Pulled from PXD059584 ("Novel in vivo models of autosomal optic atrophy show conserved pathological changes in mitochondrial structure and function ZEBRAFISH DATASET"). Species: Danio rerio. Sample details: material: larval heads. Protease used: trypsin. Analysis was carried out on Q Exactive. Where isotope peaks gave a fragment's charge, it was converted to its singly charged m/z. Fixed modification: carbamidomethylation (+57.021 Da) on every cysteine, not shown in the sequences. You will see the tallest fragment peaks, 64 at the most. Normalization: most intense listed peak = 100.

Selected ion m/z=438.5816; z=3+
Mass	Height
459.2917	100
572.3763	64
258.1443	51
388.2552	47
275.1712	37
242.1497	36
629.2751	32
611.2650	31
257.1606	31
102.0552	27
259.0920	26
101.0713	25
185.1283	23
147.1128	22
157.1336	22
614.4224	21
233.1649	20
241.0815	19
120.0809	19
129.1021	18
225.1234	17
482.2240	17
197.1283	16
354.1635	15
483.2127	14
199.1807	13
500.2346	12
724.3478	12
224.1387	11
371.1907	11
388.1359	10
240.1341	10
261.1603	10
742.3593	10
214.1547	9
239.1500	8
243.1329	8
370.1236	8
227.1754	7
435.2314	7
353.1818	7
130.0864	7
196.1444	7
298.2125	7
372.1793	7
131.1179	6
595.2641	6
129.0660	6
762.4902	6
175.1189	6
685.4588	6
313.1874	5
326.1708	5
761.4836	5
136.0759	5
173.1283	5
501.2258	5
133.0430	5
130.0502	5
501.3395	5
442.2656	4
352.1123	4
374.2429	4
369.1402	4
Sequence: QLEEELLALQK
Confidence in the match: 0.99
Formula: C58H100N14O20
Calculated monoisotopic mass: 1312.7238 Da
Bonds covered: 9 of 10
From protein: Tropomyosin 2 (beta) (tpm2, A0A0R4IM99)
Observed mass: 1312.723 Da
Assignments: 147.1128: y1, 275.1712: y2, 388.2552: y3, 459.2917: y4, 572.3763: y5, 685.4588: y6, 242.1497: b2, 371.1907: b3, 500.2346: b4, 629.2751: b5, 742.3593: b6, 129.1021: y1-H2O, 130.0864: y1-NH3, 257.1606: y2-H2O, 258.1443: y2-NH3, 442.2656: y4-NH3, 224.1387: b2-H2O, 225.1234: b2-NH3, 353.1818: b3-H2O, 354.1635: b3-NH3, 482.2240: b4-H2O, 483.2127: b4-NH3, 611.2650: b5-H2O, 724.3478: b6-H2O, 101.0713: a1, 214.1547: a2, 157.1336: int(LA-CO), 185.1283: int(LA), 199.1807: int(LL-CO), 227.1754: int(LL), 241.0815: int(EE-H2O), 243.1329: int(LE), 259.0920: int(EE), 298.2125: int(LLA), 313.1874: int(ALQ), 370.1236: int(EEE-H2O), 372.1793: int(LEE), 388.1359: int(EEE), 102.0552: imm. E